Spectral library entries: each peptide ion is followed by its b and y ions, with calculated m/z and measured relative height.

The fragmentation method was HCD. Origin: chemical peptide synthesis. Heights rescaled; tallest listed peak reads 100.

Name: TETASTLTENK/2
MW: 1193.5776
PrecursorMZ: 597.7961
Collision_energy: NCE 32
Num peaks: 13
147.113 21 y1
231.098 93 b2
261.156 24 y2
332.145 20 b3
390.198 12 y3
491.246 35 y4
604.330 30 y5
705.378 29 y6
792.410 59 y7
863.447 32 y8
964.495 100 y9
1048.479 3 b10
1093.537 4 y10

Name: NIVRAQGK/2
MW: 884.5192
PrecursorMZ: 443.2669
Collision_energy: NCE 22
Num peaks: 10
147.113 16 y1
204.134 15 y2
228.134 43 b2
329.703 13 y6^2
386.245 7 y7^2
483.304 8 b4
559.331 16 y5
658.399 100 y6
682.399 22 b6
739.421 8 b7

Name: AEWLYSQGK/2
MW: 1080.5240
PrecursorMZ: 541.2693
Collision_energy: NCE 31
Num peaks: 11
147.113 6 y1
201.087 31 b2
204.134 17 y2
332.193 12 y3
387.166 26 b3
419.225 39 y4
441.229 6 y7^2
500.250 5 b4
582.288 100 y5
695.372 70 y6
881.452 73 y7

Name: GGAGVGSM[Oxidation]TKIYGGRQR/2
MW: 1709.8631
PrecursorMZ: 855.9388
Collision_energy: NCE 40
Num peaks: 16
115.050 3 b2
175.119 53 y1
186.087 21 b3
243.109 100 b4
303.178 20 y2
342.177 14 b5
399.199 4 b6
489.286 42 y8^2
516.300 9 y4
539.809 15 y9^2
573.322 14 y5
685.354 6 y12^2
736.385 30 y6
849.469 22 y7
977.564 12 y8
1078.612 7 y9

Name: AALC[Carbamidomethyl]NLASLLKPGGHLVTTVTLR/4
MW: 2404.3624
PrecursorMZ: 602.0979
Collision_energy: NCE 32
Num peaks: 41
143.081 33 b2
175.119 8 y1
256.166 16 b3
288.203 2 y2
389.251 7 y3
416.196 3 b4
488.319 10 y4
501.942 3 b15^3
520.317 5 y9^2
530.239 2 b5
535.666 2 y15^3
548.827 2 y10^2
564.677 6 y16^3
577.338 3 y11^2
588.356 16 y17^3
589.367 17 y5
625.864 86 y12^2
626.051 15 y18^3
626.858 6 b12^2
643.323 3 b6
664.065 26 y19^3
689.912 43 y13^2
690.414 98 y6
717.409 72 y20^3
746.454 32 y14^2
752.409 3 b15^2
755.103 17 y21^3
778.782 2 y22^3
789.483 56 y7
802.996 21 y15^2
846.512 75 y16^2
882.031 100 y17^2
902.567 19 y8
938.573 26 y18^2
995.594 21 y19^2
1039.626 2 y9
1075.609 5 y20^2
1153.669 3 y11
1250.722 58 y12
1252.708 6 b12
1378.817 4 y13

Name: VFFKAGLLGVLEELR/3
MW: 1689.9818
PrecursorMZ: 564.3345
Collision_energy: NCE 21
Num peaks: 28
175.119 3 y1
247.144 23 b2
288.203 7 y2
330.190 41 y5^2
379.724 10 y6^2
382.229 2 b7^2
394.213 3 b3
408.235 9 y7^2
417.246 17 y3
438.771 8 b8^2
464.777 8 y8^2
467.281 19 b9^2
516.816 32 b10^2
522.307 2 b4
546.288 75 y4
573.358 12 b11^2
637.879 3 b12^2
649.396 4 y12^2
659.372 100 y5
722.930 78 y13^2
758.441 10 y6
763.450 20 b7
796.464 23 y14^2
815.462 34 y7
876.534 18 b8
928.546 2 y8
933.556 53 b9
1032.624 37 b10

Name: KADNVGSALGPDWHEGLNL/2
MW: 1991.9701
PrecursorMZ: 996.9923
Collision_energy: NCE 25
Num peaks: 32
200.139 11 b2
246.145 16 y2
315.166 52 b3
359.229 2 y3
416.250 3 y4
429.209 11 b4
528.278 67 b5
545.293 23 y5
569.270 4 y10^2
585.299 18 b6
656.320 3 b13^2
672.331 25 b7
682.352 47 y6
724.849 21 b14^2
743.368 44 b8
789.371 83 b15^2
817.882 45 b16^2
856.452 100 b9
868.431 83 y7
874.424 98 b17^2
913.474 35 b10
931.445 88 b18^2
932.945 17 y18^2
1080.511 33 y9
1125.553 64 b12
1137.532 84 y10
1250.616 25 y11
1311.633 11 b13
1321.654 11 y12
1408.686 5 y13
1448.692 9 b14
1465.707 14 y14

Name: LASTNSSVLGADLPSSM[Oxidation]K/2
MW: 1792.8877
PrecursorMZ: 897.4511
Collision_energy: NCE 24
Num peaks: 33
147.113 4 y1
185.128 10 b2
272.160 4 b3
294.148 6 y2
373.208 2 b4
381.180 8 y3
468.212 5 y4
487.251 7 b5
565.265 94 y5
574.283 6 b6
654.329 2 y13^2
661.315 3 b7
678.349 28 y6
760.384 18 b8
761.875 6 y15^2
793.376 23 y7
805.391 12 y16^2
840.909 2 y17^2
864.413 18 y8
873.468 17 b9
921.435 100 y9
930.489 4 b10
1001.526 4 b11
1034.519 78 y10
1116.553 11 b12
1133.587 18 y11
1220.619 22 y12
1229.637 13 b13
1307.651 17 y13
1413.722 1 b15
1421.694 10 y14
1522.742 2 y15
1609.774 2 y16

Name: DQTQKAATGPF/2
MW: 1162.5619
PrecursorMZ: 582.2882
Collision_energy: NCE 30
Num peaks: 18
166.086 2 y1
244.093 49 b2
263.139 100 y2
301.151 4 b5^2
320.160 30 y3
345.140 10 b3
421.208 10 y4
451.222 5 b9^2
473.199 3 b4
492.245 3 y5
563.282 5 y6
672.331 8 b6
691.377 15 y7
743.368 15 b7
819.436 10 y8
844.416 7 b8
901.437 18 b9
920.484 31 y9

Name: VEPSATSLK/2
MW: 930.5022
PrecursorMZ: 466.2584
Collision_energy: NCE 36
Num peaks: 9
147.113 27 y1
229.118 43 b2
260.197 16 y2
347.229 31 y3
352.203 51 y7^2
448.277 31 y4
519.314 36 y5
606.346 100 y6
703.398 93 y7

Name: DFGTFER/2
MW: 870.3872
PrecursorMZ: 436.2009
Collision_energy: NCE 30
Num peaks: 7
175.119 14 y1
263.103 10 b2
304.162 3 y2
320.124 2 b3
451.230 13 y3
552.278 12 y4
609.299 100 y5

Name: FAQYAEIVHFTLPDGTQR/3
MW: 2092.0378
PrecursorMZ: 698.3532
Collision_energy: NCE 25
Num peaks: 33
175.119 2 y1
219.113 34 b2
337.167 30 y6^2
347.171 33 b3
393.709 3 y7^2
461.247 14 y4
510.235 6 b4
530.267 3 b9^2
576.274 3 y5
581.272 4 b5
586.296 13 y10^2
603.801 1 b10^2
635.831 7 y11^2
654.325 4 b11^2
673.326 59 y6
692.373 10 y12^2
710.314 2 b6
710.867 2 b12^2
756.894 22 y13^2
786.410 8 y7
792.412 60 y14^2
823.398 1 b7
873.944 100 y15^2
887.458 11 y8
922.467 1 b8
937.973 49 y16^2
973.492 22 y17^2
1034.526 10 y9
1059.526 1 b9
1171.585 8 y10
1270.654 3 y11
1307.642 2 b11
1420.726 2 b12

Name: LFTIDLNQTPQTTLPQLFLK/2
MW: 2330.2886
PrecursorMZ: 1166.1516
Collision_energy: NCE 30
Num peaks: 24
147.113 4 y1
260.197 7 y2
261.160 16 b2
362.207 22 b3
407.265 14 y3
475.292 2 b4
520.349 7 y4
590.318 15 b5
643.379 2 y11^2
648.408 2 y5
703.403 4 b6
745.461 100 y6
817.445 3 b7
858.545 13 y7
945.504 5 b8
959.592 7 y8
1046.552 6 b9
1060.640 8 y9
1188.699 2 y10
1285.751 69 y11
1386.799 17 y12
1514.858 5 y13
1628.901 7 y14
1857.012 2 y16